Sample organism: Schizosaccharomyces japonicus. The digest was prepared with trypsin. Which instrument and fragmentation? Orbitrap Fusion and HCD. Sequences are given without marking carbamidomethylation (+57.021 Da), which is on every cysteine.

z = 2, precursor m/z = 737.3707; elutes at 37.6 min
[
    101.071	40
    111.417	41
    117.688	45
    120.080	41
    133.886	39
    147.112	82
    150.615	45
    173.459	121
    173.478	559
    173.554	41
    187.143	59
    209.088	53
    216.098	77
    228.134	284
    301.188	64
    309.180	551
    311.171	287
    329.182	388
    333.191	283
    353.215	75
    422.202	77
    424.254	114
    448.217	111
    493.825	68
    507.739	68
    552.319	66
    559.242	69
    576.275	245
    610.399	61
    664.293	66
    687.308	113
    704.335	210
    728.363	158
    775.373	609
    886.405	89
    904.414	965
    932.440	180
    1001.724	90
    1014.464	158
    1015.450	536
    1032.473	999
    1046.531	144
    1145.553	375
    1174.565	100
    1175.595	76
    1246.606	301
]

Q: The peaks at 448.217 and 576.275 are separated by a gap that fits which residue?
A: It works out to 128.058, which fits glutamine (Q) (residue mass 128.059).

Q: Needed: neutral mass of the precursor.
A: 1472.727 Da, the result of (m/z minus 1.00728) times 2.

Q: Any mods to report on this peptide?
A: None to report.

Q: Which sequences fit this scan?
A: LNTLQEAQQDWK
ID confidence: high

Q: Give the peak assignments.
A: y1 at 147.112; y2 at 333.191; y3 at 448.217; y4 at 576.275; y5 at 704.335; y6 at 775.373; y7 at 904.414; y8 at 1032.473; y9 at 1145.553; y10 at 1246.606; b2 at 228.134; b3 at 329.182; y5-NH3 at 687.308; y7-H2O at 886.405; y8-H2O at 1014.464; y8-NH3 at 1015.450; y8-H2O++ at 507.739; b3-H2O at 311.171; b4-H2O at 424.254; b5-H2O at 552.319; a3 at 301.188; prec-H2O++ at 728.363; internal-NT at 216.098; imm. Q at 101.071